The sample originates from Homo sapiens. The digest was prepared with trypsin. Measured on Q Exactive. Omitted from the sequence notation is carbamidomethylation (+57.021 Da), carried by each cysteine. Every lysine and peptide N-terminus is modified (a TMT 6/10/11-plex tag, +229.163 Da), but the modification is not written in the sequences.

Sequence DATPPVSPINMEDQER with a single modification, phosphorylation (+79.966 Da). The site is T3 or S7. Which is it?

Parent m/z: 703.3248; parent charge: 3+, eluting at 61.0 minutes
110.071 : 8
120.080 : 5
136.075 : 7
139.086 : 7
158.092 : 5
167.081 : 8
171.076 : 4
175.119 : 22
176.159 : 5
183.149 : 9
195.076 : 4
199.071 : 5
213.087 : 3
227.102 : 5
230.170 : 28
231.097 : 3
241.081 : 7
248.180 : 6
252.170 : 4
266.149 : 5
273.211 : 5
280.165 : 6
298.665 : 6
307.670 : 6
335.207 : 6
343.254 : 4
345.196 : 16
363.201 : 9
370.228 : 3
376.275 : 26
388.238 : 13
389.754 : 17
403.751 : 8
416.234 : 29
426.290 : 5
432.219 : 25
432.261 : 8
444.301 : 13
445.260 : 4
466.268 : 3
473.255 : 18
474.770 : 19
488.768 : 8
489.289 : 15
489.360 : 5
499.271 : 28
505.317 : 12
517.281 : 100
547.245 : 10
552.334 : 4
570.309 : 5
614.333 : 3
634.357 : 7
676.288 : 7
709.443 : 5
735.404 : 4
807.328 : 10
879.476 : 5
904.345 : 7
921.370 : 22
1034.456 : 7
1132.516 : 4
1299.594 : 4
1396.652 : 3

The fragment evidence, b(3) at 517.281 and b(4) at 614.333, agrees with S7 but not with T3. The modification is assigned to S7: DATPPVS[+79.9663]PINMEDQER.

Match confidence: very high
Assignments:
mz,ion
158.092,y(1)-17
175.119,y(1)
230.170,whole tag
345.196,b(1)
388.238,a(2)
416.234,b(2)
432.219,y(3)
489.289,a(3)
499.271,b(3)-18
517.281,b(3)
547.245,y(4)
614.333,b(4)
676.288,y(5)
807.328,y(6)
879.476,b(7)-98
904.345,y(7)-17
921.370,y(7)
1034.456,y(8)
1299.594,y(11)-98
1396.652,y(12)-98